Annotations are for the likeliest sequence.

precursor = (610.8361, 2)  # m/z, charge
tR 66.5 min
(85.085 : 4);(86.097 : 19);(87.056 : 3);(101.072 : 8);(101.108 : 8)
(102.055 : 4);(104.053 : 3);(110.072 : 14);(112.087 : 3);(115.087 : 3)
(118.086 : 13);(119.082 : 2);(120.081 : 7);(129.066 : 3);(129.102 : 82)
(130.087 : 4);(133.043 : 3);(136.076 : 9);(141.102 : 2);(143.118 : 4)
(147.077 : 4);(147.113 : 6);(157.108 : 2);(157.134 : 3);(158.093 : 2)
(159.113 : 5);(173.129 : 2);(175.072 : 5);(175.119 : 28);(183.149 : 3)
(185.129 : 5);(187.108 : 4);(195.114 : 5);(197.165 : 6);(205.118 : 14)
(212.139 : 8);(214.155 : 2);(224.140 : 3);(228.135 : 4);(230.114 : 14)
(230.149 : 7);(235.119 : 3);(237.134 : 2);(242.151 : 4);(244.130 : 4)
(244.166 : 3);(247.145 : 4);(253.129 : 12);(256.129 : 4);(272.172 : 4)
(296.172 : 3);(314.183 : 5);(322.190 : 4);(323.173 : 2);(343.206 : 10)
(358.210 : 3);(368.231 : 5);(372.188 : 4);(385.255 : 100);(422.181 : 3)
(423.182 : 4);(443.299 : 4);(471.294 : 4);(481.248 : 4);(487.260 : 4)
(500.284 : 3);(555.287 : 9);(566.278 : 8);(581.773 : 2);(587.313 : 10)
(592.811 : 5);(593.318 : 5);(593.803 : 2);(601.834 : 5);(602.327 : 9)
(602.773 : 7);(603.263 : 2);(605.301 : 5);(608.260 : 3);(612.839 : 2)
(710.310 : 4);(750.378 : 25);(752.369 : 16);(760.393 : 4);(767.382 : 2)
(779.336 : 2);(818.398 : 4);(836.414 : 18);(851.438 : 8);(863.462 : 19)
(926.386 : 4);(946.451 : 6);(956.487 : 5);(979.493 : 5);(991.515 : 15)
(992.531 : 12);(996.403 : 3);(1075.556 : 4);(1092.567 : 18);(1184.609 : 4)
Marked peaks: y1 +R at 175.119, y3 +PL at 385.255, y4 +D at 500.284, y5 +S at 587.313, y6 +Y at 750.378, y7 +I at 863.462, y8 +Q at 991.515, y9 +T at 1092.567, b2 +KT at 230.149, b3 +Q at 358.210, b4 +I at 471.294, b7 +YSD at 836.414, y1-H2O at 157.108, y1-NH3 at 158.093, y3-NH3 at 368.231, y8-H2O++ at 487.260, b2-H2O at 212.139, b7-H2O at 818.398, a1 at 101.108, a4 at 443.299, parent-H2O++ at 601.834, parent-NH3++ at 602.327, internal QI-CO at 214.155, internal TQ at 230.114, internal QI at 242.151, immonium L/I at 86.097, immonium Q at 101.072, immonium R-NH3 at 112.087, immonium Y at 136.076
First choice: KTQIYSDPLR, probability 0.99
Calculated monoisotopic mass: 1219.6561 Da
Precursor mass error: +1.3 ppm
Intensity explained: 46%
Protein: Dedicator of cytokinesis protein 11 (DOCK11, Q5JSL3)
Location: 53-62
Measured neutral mass: 1219.658 Da
Order not shown by the fragments: P8-L9

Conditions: The analysed material came from Homo sapiens. Enzyme used for proteolysis: trypsin. Fragment ions were generated by HCD.